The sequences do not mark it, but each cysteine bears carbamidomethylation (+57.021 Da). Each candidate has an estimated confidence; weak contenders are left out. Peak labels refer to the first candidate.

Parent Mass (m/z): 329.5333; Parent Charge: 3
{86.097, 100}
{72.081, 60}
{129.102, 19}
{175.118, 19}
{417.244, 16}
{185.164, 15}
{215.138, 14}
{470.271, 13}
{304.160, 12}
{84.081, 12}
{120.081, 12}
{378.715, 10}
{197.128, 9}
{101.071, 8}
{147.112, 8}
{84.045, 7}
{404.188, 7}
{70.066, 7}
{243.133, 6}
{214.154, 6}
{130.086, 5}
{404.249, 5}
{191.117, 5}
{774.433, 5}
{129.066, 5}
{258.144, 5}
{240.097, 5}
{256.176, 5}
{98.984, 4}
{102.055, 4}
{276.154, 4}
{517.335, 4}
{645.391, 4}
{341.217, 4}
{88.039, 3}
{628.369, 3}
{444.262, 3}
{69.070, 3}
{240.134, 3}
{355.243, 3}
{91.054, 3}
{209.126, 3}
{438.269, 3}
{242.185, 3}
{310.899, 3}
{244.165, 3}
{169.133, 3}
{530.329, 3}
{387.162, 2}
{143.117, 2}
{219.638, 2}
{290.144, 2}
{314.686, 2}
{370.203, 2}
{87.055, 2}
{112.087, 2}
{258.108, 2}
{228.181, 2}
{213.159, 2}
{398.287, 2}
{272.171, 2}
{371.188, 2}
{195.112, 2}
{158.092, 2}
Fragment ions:
- 147.11: y1 +K
- 276.15: y2 +E
- 404.25: y3 +K
- 517.34: y4 +L
- 645.39: y5 +Q
- 774.43: y6 +E
- 444.26: y7++ +I
- 213.16: b2 +VI
- 129.10: y1-H2O
- 130.09: y1-NH3
- 258.14: y2-H2O
- 628.37: y5-NH3
- 314.69: y5-NH3++
- 378.72: y6-H2O++
- 185.16: a2
- 215.14: internal IE-CO
- 240.10: internal EQ-H2O
- 242.19: internal LK
- 243.13: internal IE
- 258.11: internal EQ
- 371.19: internal IEQ
- 72.08: imm. V
- 84.05: imm. E-H2O
- 84.08: imm. K-NH3
- 86.10: imm. L/I
- 101.07: imm. Q
- 102.06: imm. E
Proposed sequence: VIEQLKEK [confident]
Elemental formula: C44H79N11O14 | Monoisotopic mass: 985.5808 Da | Precursor mass error: -2.8 ppm | From protein: Valine--tRNA ligase, mitochondrial (VAS1, P07806) | Residues: 486-493 | Organism: Saccharomyces cerevisiae | Measured neutral mass: 985.578 Da

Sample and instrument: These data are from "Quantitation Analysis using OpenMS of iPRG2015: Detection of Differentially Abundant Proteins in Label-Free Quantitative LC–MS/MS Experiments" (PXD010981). Source species: Saccharomyces cerevisiae. Experimental condition: strain: S288c (ATCC 204508); material: tryptic digest of whole cells with spiked-in protein digests; spike-in mixture: sample 1. Proteins were proteolysed with trypsin. MS/MS on Q Exactive, fragmentation by HCD.